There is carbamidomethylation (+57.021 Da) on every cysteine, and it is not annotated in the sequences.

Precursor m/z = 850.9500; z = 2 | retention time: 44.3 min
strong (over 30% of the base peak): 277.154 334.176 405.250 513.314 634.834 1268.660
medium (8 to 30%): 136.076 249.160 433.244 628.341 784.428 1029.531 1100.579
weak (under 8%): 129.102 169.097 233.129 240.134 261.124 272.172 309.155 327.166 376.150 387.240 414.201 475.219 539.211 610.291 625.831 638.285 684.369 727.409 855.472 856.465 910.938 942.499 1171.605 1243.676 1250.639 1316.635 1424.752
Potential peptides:
- YLGVPAASSAGVN(deam)GALPR, probability 99%
Formula: C75H121N21O24
Calculated mass: 1699.8893 Da
Error: -2.3 ppm
Cleavages seen: 12 of 17
Measured neutral mass: 1699.885 Da
Fragment ions: [(136.076, "immonium Y"), (169.097, "internal-PA"), (240.134, "internal-PAA"), (249.160, "a2"), (272.172, "y2"), (277.154, "b2"), (327.166, "internal-PAAS"), (334.176, "b3"), (405.250, "a4"), (414.201, "internal-PAASS"), (433.244, "b4"), (513.314, "y5"), (625.831, "y14-H2O++"), (628.341, "y6"), (634.834, "y14++"), (684.369, "y15++"), (727.409, "y7"), (784.428, "y8"), (855.472, "y9"), (942.499, "y10"), (1029.531, "y11"), (1171.605, "y13"), (1250.639, "y14-H2O"), (1268.660, "y14"), (1424.752, "y16")]

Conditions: The sample comes from Homo sapiens. Fragmentation | HCD.